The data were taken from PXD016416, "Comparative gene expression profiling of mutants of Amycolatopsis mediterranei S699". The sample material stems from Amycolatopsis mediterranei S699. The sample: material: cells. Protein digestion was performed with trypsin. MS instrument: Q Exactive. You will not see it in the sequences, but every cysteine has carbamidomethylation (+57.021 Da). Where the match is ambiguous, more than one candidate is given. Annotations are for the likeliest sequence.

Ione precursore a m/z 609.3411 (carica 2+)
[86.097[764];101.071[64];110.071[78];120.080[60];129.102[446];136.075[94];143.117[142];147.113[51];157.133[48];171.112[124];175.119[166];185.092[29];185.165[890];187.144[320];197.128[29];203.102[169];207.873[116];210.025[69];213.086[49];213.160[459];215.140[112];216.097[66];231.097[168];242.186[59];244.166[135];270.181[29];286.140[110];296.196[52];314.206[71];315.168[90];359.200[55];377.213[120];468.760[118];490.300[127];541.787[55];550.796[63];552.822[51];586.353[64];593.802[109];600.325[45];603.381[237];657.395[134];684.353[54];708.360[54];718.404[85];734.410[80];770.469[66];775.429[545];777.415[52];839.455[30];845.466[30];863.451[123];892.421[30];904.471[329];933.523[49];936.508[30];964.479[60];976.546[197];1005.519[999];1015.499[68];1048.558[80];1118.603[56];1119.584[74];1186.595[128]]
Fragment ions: y1 at 175.119 | y3 at 377.213 | y4 at 490.300 | y5 at 603.381 | y6 at 718.404 | y7 at 775.429 | y8 at 904.471 | y9 at 1005.519 | y10 at 1118.603 | b2 at 213.160 | b3 at 314.206 | y3-18 at 359.200 | y5-17 at 586.353 | y10-18^2 at 550.796 | b3-18 at 296.196 | a2 at 185.165 | int(TT-18) at 185.092 | int(LT-28) at 187.144 | int(LT-18) at 197.128 | int(TT) at 203.102 | int(TE-18) at 213.086 | int(LT) at 215.140 | int(TE) at 231.097 | int(GDL) at 286.140 | L/I immonium at 86.097
Top candidate: VLTEGDLLTTR
Reliability: 0.99
Mass error: +1.1 ppm | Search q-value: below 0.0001 | Taxon: Amycolatopsis mediterranei